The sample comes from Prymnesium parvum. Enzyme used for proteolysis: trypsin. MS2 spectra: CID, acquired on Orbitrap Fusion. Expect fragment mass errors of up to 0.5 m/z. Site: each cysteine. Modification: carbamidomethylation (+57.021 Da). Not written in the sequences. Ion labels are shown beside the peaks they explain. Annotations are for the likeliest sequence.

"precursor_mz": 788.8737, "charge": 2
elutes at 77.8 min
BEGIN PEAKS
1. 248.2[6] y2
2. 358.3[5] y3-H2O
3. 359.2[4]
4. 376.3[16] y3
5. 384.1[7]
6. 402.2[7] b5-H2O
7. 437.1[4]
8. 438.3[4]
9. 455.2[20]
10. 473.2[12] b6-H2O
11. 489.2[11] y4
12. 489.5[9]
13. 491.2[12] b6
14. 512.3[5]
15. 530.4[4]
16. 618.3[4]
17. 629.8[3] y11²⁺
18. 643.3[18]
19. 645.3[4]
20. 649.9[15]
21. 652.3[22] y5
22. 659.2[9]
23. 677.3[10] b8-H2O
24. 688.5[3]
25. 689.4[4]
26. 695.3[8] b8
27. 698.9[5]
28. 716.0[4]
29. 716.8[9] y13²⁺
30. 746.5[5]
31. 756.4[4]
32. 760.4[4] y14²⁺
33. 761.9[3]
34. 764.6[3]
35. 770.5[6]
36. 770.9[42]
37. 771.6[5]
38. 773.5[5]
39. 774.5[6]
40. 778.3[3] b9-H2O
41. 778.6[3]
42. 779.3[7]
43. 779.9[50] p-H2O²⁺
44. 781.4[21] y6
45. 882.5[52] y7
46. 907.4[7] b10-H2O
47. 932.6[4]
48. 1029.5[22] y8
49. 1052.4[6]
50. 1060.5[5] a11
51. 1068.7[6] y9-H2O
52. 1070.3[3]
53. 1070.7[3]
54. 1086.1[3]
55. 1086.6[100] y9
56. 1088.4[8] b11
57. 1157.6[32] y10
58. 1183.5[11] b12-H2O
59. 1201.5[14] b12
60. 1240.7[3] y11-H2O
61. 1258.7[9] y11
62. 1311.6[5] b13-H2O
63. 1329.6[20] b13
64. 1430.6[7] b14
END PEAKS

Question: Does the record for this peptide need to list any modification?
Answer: None to report.

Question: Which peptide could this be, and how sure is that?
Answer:
- GSSSTAGFTEYLQTK, probability 99%

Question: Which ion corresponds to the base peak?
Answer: That's y9 at m/z 1086.6, in other words the last 9 residues (GFTEYLQTK), charge 1+.

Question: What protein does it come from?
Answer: PBP domain-containing protein (AB1Y20_002553, A0AB34J9D1), residues 170 to 184.

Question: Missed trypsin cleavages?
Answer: Missed cleavages: none.

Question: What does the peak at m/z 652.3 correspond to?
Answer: You are looking at y5 at m/z 652.3, which corresponds to the last 5 residues (YLQTK), charge 1+.